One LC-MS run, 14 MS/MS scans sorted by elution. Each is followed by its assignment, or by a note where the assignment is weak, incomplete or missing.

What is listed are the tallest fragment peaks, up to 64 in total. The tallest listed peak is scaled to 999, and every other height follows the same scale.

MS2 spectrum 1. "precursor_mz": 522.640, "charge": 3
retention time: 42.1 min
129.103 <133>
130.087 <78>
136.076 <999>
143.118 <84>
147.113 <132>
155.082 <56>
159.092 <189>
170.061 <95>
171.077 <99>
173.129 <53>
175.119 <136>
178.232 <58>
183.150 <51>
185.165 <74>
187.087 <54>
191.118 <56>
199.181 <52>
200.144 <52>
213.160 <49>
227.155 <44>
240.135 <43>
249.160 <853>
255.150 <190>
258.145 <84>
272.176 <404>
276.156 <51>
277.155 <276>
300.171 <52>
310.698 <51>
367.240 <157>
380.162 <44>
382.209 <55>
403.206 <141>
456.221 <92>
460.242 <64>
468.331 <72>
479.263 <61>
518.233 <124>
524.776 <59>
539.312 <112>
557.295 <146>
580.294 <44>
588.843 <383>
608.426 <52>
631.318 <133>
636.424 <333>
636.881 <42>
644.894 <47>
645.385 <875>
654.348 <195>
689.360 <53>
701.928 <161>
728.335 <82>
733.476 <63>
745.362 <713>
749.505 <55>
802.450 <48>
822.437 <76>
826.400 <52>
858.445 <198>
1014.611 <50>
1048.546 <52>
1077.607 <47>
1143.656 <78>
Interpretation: YLIVVRPAPPPSQ[Deamidated]K, confident
PTMs: deamidation on Q13
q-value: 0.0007
From protein: Target of Nesh-SH3 (ABI3BP, Q7Z7G0)
Organism: Homo sapiens
Residues the ladder does not order: V5-R6, P7-A8, P11-S12
Peak assignments: 147.11 [y1] | 276.16 [y2] | 460.24 [y4] | 557.30 [y5] | 654.35 [y6] | 822.44 [y8] | 1077.61 [y10] | 539.31 [y10(2+)] | 588.84 [y11(2+)] | 645.39 [y12(2+)] | 701.93 [y13(2+)] | 277.16 [b2] | 129.10 [y1-H2O] | 130.09 [y1-NH3] | 258.15 [y2-H2O] | 403.21 [y8-NH3(2+)] | 636.88 [b12-H2O(2+)] | 249.16 [a2] | 185.17 [internal IV-CO] | 213.16 [internal IV] | 468.33 [internal IVVR] | 136.08 [Y immonium]

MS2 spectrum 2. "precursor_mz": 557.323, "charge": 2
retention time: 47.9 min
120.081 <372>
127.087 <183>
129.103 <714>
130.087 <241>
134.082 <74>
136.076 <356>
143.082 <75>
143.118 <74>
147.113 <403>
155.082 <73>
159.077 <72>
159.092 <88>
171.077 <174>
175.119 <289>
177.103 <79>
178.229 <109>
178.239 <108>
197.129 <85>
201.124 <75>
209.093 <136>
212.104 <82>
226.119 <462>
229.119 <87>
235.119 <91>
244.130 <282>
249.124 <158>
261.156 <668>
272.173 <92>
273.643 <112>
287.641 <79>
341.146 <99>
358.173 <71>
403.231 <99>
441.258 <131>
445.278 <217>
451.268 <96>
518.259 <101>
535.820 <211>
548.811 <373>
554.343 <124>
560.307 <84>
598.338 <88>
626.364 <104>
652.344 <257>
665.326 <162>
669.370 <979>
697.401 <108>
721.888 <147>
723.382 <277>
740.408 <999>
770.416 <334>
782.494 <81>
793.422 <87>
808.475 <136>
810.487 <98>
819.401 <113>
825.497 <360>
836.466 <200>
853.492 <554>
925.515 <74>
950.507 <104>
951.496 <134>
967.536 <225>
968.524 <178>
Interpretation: [Carbamyl]-RQIIDAINK, leaning
Peak assignments: 147.11 [y1] | 261.16 [y2] | 445.28 [y4] | 560.31 [y5] | 441.26 [b3] | 554.34 [b4] | 669.37 [b5] | 740.41 [b6] | 853.49 [b7] | 967.54 [b8] | 129.10 [y1-H2O] | 130.09 [y1-NH3] | 244.13 [y2-NH3] | 652.34 [b5-NH3] | 723.38 [b6-NH3] | 836.47 [b7-NH3] | 950.51 [b8-NH3] | 825.50 [a7] | 548.81 [precursor-NH3(2+)] | 201.12 [internal ID-CO] | 229.12 [internal ID]

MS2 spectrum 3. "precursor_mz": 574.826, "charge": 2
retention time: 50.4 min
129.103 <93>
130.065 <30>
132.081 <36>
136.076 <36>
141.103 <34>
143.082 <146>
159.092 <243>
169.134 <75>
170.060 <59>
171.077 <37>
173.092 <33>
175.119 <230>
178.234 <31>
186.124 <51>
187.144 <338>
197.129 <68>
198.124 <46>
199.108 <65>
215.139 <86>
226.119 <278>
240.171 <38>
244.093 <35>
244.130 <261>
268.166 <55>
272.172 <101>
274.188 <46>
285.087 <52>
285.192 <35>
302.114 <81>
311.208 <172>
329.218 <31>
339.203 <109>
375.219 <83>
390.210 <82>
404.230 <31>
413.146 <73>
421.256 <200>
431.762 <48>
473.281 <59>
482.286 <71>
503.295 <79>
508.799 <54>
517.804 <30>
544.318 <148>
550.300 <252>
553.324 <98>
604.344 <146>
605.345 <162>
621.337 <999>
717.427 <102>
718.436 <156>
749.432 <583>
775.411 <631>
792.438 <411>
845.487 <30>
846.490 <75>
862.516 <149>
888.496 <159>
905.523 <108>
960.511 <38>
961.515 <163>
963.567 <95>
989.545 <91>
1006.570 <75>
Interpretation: unknown

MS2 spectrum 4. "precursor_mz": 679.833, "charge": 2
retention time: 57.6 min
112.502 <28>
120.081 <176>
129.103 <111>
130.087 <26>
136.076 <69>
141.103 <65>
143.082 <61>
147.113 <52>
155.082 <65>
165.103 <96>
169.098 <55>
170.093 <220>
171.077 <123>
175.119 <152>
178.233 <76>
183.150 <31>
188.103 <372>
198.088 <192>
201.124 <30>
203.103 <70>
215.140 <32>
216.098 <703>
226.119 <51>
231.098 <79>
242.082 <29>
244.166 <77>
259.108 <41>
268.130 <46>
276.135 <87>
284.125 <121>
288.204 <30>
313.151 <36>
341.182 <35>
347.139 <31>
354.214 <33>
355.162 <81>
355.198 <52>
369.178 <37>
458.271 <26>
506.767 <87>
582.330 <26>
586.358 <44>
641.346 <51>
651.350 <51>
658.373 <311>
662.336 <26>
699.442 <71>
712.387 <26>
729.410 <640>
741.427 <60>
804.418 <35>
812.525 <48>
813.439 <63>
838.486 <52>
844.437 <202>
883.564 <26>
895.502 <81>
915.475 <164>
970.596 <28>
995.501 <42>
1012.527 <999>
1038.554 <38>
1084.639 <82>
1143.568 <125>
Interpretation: [Carbamidomethyl]-SAMPADAPLC[Carbamidomethyl]LR, leaning
Peak assignments: 175.12 [y1] | 288.20 [y2] | 658.37 [y5] | 729.41 [y6] | 844.44 [y7] | 915.48 [y8] | 1012.53 [y9] | 506.77 [y9(2+)] | 1143.57 [y10] | 216.10 [b2] | 347.14 [b3] | 641.35 [y5-NH3] | 712.39 [y6-NH3] | 995.50 [y9-NH3] | 198.09 [b2-H2O] | 188.10 [a2] | 141.10 [internal PA-CO] | 169.10 [internal PA] | 284.13 [internal PAD] | 355.16 [internal PADA]

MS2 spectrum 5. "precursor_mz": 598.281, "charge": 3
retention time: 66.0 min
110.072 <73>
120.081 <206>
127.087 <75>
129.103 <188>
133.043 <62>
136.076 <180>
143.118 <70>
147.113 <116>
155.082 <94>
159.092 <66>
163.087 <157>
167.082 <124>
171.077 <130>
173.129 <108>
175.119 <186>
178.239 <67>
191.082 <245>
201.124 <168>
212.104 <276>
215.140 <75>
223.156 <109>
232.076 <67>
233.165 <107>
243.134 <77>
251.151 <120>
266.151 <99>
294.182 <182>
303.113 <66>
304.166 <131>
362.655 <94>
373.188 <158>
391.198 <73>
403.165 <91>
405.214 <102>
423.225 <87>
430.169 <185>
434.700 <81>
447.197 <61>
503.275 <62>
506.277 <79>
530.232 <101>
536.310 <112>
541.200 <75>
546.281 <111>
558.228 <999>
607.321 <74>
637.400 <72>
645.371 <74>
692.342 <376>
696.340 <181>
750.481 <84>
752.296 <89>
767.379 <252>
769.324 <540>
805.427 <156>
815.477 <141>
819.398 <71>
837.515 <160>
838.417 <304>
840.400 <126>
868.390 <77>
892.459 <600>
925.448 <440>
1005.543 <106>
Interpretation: [Carbamyl]-DRDQPNVSAAC[Carbamidomethyl]LEFK, fairly confident
PTMs: carbamylation on the N-terminus and carbamidomethylation on C11
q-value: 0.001
From protein: Cartilage intermediate layer protein 1 (CILP, O75339)
Organism: Homo sapiens
Residues the ladder does not order: D1-D3, P5-N6
Peak assignments: 147.11 [y1] | 294.18 [y2] | 423.23 [y3] | 536.31 [y4] | 696.34 [y5] | 767.38 [y6] | 838.42 [y7] | 925.45 [y8] | 430.17 [b3] | 558.23 [b4] | 769.32 [b6] | 868.39 [b7] | 434.70 [b7(2+)] | 129.10 [y1-H2O] | 405.21 [y3-H2O] | 541.20 [b4-NH3] | 752.30 [b6-NH3] | 530.23 [a4] | 840.40 [a7] | 212.10 [internal PN] | 215.14 [internal LE-CO] | 232.08 [internal AC[Carbamidomethyl]] | 243.13 [internal LE] | 303.11 [internal AAC[Carbamidomethyl]] | 403.17 [internal C[Carbamidomethyl]LE] | 120.08 [F immonium] | 133.04 [C(cam) immonium]

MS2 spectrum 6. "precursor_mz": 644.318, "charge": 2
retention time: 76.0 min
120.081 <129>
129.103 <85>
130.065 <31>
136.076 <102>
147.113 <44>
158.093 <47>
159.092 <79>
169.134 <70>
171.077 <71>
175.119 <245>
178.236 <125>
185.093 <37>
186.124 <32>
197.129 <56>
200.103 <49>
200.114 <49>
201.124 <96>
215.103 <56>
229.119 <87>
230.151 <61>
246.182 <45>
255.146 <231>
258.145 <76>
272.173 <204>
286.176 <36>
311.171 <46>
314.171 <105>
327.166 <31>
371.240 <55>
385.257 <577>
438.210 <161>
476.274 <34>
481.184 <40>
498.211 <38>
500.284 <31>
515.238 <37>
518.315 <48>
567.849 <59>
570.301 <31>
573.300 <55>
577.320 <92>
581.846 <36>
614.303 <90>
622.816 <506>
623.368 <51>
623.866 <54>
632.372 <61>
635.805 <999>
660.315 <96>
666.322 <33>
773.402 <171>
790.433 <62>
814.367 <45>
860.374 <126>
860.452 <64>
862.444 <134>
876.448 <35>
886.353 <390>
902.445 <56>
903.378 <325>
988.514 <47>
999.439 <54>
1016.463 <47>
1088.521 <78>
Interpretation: [Carbamyl]-RWELC[Carbamidomethyl]DIPR, fairly confident
PTMs: carbamylation on the N-terminus and carbamidomethylation on C5
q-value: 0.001
From protein: Plasminogen (PLG, P00747)
Organism: Homo sapiens
Residues the ladder does not order: none
Peak assignments: 175.12 [y1] | 272.17 [y2] | 385.26 [y3] | 500.28 [y4] | 660.32 [y5] | 773.40 [y6] | 902.45 [y7] | 1088.52 [y8] | 200.11 [b1] | 515.24 [b3] | 903.38 [b6] | 1016.46 [b7] | 158.09 [y1-NH3] | 255.15 [y2-NH3] | 498.21 [b3-NH3] | 886.35 [b6-NH3] | 999.44 [b7-NH3] | 635.81 [precursor-NH3(2+)] | 201.12 [internal DI-CO] | 229.12 [internal DI] | 159.09 [W immonium]

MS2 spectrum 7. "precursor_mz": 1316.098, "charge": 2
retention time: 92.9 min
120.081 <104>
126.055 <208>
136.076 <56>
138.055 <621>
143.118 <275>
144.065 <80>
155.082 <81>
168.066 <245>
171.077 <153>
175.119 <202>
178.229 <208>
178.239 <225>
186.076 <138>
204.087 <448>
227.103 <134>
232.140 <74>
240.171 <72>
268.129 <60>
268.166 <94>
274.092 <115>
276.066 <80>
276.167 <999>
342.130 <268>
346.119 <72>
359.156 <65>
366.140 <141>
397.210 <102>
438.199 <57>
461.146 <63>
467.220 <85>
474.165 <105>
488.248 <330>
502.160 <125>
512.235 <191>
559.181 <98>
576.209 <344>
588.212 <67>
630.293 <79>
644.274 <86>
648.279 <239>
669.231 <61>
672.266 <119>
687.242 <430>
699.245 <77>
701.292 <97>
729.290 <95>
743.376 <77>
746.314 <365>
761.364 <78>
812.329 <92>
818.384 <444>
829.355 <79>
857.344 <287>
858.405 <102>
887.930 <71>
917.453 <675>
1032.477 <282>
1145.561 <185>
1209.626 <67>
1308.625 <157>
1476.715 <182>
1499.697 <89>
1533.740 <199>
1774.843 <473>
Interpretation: [Carbamidomethyl]-LPEDC[Carbamidomethyl]GQPGSGPAYLDVGLC[Carbamidomethyl]PDTR, leaning
Peak assignments: 175.12 [y1] | 276.17 [y2] | 488.25 [y4] | 648.28 [y5] | 761.36 [y6] | 818.38 [y7] | 917.45 [y8] | 1032.48 [y9] | 1145.56 [y10] | 1308.63 [y11] | 1476.72 [y13] | 1533.74 [y14] | 1774.84 [y17] | 887.93 [y17(2+)] | 268.17 [b2] | 397.21 [b3] | 512.24 [b4] | 672.27 [b5] | 729.29 [b6] | 857.34 [b7] | 143.12 [a1] | 240.17 [a2] | 644.27 [a5] | 701.29 [a6] | 829.36 [a7] | 155.08 [internal PG] | 227.10 [internal PE] | 276.07 [internal DC[Carbamidomethyl]] | 342.13 [internal PED] | 346.12 [internal C[Carbamidomethyl]GQ] | 461.15 [internal DC[Carbamidomethyl]GQ] | 474.17 [internal C[Carbamidomethyl]PDT] | 502.16 [internal PEDC[Carbamidomethyl]] | 559.18 [internal PEDC[Carbamidomethyl]G] | 687.24 [internal PEDC[Carbamidomethyl]GQ] | 136.08 [Y immonium]

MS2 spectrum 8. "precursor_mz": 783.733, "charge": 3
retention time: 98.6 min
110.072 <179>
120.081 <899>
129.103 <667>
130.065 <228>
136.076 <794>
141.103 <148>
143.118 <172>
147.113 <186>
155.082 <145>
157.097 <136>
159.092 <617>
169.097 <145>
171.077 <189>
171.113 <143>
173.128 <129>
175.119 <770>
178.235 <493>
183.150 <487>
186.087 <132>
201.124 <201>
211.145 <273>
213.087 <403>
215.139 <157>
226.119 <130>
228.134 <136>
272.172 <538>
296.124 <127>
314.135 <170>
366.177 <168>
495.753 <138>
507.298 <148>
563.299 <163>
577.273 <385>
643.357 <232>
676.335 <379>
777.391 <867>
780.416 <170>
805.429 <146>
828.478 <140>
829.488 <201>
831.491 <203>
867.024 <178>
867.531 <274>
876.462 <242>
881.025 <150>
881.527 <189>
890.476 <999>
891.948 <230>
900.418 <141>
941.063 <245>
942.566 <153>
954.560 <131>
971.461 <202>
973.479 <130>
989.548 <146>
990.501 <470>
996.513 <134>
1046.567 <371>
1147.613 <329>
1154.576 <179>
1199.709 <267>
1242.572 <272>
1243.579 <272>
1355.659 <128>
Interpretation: PTNLHLEANPDTGVLTVSWER, confident
PTMs: none
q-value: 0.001
From protein: Fibronectin (FN1, P02751)
Organism: Homo sapiens
Residues the ladder does not order: P1-H5, L6-E7, P10-D11, T16-V17, S18-E20
Peak assignments: 175.12 [y1] | 577.27 [y4] | 777.39 [y6] | 890.48 [y7] | 989.55 [y8] | 1046.57 [y9] | 1147.61 [y10] | 563.30 [b5] | 805.43 [b7] | 876.46 [b8] | 990.50 [b9] | 495.75 [b9(2+)] | 296.12 [b3-NH3] | 973.48 [b9-NH3] | 171.11 [a2] | 314.14 [internal PDT] | 110.07 [H immonium] | 159.09 [W immonium]

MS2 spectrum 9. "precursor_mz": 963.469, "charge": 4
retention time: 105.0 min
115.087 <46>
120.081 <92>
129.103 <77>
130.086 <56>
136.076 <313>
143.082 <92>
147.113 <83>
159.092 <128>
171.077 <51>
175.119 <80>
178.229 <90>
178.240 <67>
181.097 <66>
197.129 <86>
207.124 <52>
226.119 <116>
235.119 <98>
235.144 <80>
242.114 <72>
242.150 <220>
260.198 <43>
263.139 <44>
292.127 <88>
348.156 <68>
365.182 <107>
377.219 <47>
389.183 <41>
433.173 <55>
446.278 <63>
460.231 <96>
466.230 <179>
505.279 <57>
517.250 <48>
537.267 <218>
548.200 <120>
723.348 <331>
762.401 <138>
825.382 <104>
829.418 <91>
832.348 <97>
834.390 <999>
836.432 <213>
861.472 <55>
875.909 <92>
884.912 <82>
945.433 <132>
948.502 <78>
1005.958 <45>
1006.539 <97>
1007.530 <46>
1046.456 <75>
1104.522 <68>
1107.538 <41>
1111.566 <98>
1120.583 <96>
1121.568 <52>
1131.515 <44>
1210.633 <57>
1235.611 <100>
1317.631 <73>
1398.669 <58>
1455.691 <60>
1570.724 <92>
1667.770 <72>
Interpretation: AAVYQPQPHPQPPPYGH[Carbamidomethyl]C[Carbamidomethyl]VTDSGVVYSVGMQWLK, doubtful
Peak assignments: 147.11 [y1] | 260.20 [y2] | 446.28 [y3] | 762.40 [y6] | 861.47 [y7] | 948.50 [y8] | 1111.57 [y9] | 1210.63 [y10] | 1317.63 [y23(2+)] | 143.08 [b2] | 242.15 [b3] | 129.10 [y1-H2O] | 130.09 [y1-NH3] | 115.09 [a2] | 389.18 [internal YQP] | 460.23 [internal PQPH] | 136.08 [Y immonium] | 159.09 [W immonium]

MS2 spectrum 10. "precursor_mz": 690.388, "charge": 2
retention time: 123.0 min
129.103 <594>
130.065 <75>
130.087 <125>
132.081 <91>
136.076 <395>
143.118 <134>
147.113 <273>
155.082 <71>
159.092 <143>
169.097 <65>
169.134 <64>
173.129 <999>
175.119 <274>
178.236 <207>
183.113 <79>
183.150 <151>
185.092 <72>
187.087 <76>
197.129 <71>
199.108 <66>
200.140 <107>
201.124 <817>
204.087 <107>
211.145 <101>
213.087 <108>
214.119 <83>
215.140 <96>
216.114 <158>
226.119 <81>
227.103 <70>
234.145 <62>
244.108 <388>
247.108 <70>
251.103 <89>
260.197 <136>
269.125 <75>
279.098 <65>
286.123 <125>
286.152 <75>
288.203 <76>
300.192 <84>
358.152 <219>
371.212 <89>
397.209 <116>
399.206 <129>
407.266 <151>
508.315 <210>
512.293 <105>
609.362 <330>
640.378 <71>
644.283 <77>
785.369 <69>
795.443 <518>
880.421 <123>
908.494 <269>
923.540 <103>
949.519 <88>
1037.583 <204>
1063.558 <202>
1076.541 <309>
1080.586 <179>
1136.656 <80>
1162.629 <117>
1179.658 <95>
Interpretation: SLVNK[Carbamyl]WTTFLK, fairly confident
PTMs: carbamylation on K5
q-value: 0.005
Residues the ladder does not order: S1-L2, N4-K5
Peak assignments: 147.11 [y1] | 260.20 [y2] | 407.27 [y3] | 508.32 [y4] | 609.36 [y5] | 795.44 [y6] | 1080.59 [y8] | 1179.66 [y9] | 201.12 [b2] | 300.19 [b3] | 129.10 [y1-H2O] | 130.09 [y1-NH3] | 949.52 [y7-NH3] | 1063.56 [y8-NH3] | 1162.63 [y9-NH3] | 183.11 [b2-H2O] | 397.21 [b4-NH3] | 173.13 [a2] | 214.12 [internal VN] | 286.15 [internal NK[Carbamyl]] | 159.09 [W immonium]

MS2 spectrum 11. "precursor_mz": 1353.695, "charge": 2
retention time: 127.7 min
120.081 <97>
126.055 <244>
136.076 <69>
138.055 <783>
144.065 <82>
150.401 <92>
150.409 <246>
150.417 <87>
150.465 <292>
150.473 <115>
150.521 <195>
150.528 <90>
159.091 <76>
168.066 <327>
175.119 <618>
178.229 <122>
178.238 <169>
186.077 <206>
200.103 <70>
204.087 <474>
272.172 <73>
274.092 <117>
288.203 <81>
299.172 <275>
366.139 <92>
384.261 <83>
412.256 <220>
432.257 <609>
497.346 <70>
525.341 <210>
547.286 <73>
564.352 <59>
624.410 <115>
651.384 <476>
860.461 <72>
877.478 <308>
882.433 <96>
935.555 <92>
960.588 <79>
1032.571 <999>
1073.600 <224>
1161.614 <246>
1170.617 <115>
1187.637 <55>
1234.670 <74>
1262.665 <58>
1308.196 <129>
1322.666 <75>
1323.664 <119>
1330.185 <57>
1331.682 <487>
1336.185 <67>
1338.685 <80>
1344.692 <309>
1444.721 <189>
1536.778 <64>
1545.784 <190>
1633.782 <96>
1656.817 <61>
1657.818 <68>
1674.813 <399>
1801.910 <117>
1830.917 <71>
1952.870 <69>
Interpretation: VAQLIVIASDETPC[Carbamidomethyl]NPVPESYLIR, carrying a sodium ion in place of a proton (+21.982 Da) at an undetermined site, fairly confident
From protein: Cartilage intermediate layer protein 1 (CILP, O75339)
Organism: Homo sapiens
Peak assignments: 175.12 [y1] | 288.20 [y2] | 564.35 [y4] | 651.38 [y5] | 877.48 [y7] | 1073.60 [y9] | 1187.64 [y10] | 1444.72 [y12] | 1545.78 [y13] | 1674.81 [y14] | 299.17 [b3] | 412.26 [b4] | 525.34 [b5] | 624.41 [b6] | 1032.57 [b10] | 1161.61 [b11] | 1262.67 [b12] | 1633.78 [b15] | 384.26 [y3-NH3] | 860.46 [y7-NH3] | 1170.62 [y10-NH3] | 1656.82 [y14-H2O] | 1952.87 [y17-NH3] | 497.35 [a5] | 1234.67 [a12] | 1344.69 [precursor-H2O(2+)] | 200.10 [internal AQ] | 136.08 [Y immonium] | 1657.82 [y14-H2O iso1]

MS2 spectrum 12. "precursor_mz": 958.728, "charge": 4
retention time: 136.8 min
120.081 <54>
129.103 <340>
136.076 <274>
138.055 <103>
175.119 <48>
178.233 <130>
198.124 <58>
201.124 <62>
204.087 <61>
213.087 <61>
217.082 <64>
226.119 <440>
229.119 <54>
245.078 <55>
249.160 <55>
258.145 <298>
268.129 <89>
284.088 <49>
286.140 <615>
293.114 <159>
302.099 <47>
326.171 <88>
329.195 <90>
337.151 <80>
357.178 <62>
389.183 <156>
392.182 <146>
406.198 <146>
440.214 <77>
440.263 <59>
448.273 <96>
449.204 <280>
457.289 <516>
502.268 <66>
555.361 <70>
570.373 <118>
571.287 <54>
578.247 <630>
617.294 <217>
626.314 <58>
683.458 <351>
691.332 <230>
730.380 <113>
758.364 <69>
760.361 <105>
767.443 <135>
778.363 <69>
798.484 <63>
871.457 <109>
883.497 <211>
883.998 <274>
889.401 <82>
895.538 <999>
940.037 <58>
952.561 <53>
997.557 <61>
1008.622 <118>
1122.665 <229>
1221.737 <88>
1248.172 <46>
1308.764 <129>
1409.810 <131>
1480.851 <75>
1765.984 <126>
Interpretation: [Carbamidomethyl]-VEYELSEEGDEPQYLDLPSTATSVNIPDLLPGRK, leaning
Peak assignments: 457.29 [y4] | 570.37 [y5] | 683.46 [y6] | 798.48 [y7] | 895.54 [y8] | 448.27 [y8(2+)] | 1008.62 [y9] | 1122.67 [y10] | 1221.74 [y11] | 1308.76 [y12] | 1409.81 [y13] | 1480.85 [y14] | 1765.98 [y17] | 883.50 [y17(2+)] | 940.04 [y18(2+)] | 997.56 [y19(2+)] | 1248.17 [y23(2+)] | 286.14 [b2] | 449.20 [b3] | 578.25 [b4] | 691.33 [b5] | 778.36 [b6] | 440.26 [y4-NH3] | 268.13 [b2-H2O] | 889.40 [b7-H2O] | 129.10 [a1] | 258.15 [a2] | 198.12 [internal PQ-CO] | 201.12 [internal LS] | 213.09 [internal PD] | 217.08 [internal SE] | 226.12 [internal PQ] | 229.12 [internal LD] | 245.08 [internal DE] | 284.09 [internal EGD-H2O] | 293.11 [internal EY] | 302.10 [internal EGD] | 326.17 [internal DLP] | 357.18 [internal PSTA] | 389.18 [internal PQY] | 392.18 [internal YLD] | 406.20 [internal YEL] | 440.21 [internal NIPD] | 502.27 [internal PQYL] | 617.29 [internal PQYLD] | 730.38 [internal PQYLDL] | 136.08 [Y immonium] | 884.00 [y17(2+) iso1]

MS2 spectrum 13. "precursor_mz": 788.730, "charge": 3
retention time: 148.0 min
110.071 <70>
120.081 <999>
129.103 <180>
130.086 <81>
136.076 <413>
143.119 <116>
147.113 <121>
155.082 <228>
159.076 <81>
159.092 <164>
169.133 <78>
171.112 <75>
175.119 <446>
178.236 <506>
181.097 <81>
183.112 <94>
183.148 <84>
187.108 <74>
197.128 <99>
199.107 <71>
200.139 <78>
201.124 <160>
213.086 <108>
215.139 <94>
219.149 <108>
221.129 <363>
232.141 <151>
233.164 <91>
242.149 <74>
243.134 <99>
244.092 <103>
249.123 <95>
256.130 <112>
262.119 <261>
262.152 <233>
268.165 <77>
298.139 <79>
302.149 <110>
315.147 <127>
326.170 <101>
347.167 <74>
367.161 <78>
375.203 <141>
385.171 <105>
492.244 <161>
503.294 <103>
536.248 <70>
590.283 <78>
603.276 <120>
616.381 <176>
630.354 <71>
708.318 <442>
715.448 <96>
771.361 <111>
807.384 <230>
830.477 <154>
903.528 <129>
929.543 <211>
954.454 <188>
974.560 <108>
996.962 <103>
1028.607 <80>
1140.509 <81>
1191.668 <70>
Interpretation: [Carbamyl]-AFLEVNEEGSEAAASTVISIAGR, doubtful
Peak assignments: 175.12 [y1] | 232.14 [y2] | 503.29 [y5] | 616.38 [y6] | 715.45 [y7] | 903.53 [y9] | 974.56 [y10] | 262.12 [b2] | 375.20 [b3] | 242.15 [internal IAG] | 120.08 [F immonium]

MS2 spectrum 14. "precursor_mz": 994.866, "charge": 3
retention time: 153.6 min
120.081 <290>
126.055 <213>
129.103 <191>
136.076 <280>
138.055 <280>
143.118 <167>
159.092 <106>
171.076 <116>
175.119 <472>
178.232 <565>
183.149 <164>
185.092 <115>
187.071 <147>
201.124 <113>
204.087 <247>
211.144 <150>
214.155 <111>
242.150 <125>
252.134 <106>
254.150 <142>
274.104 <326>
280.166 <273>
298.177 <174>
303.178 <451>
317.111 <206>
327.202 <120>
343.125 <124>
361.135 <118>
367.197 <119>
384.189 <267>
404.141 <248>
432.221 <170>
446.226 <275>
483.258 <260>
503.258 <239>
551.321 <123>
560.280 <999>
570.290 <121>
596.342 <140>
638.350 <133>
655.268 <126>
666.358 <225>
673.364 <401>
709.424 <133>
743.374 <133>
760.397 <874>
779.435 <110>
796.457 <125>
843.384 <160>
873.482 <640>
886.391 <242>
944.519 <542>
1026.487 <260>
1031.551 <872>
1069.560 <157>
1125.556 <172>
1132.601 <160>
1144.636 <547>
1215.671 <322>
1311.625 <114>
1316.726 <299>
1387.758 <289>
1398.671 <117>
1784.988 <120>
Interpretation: unknown

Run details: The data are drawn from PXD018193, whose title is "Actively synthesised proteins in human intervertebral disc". The analysed material came from Homo sapiens. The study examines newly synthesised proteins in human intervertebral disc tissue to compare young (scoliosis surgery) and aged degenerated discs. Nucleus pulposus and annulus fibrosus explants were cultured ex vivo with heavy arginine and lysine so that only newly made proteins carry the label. The proteins had been digested by trypsin. How were the spectra acquired? On Orbitrap Fusion Lumos, using HCD.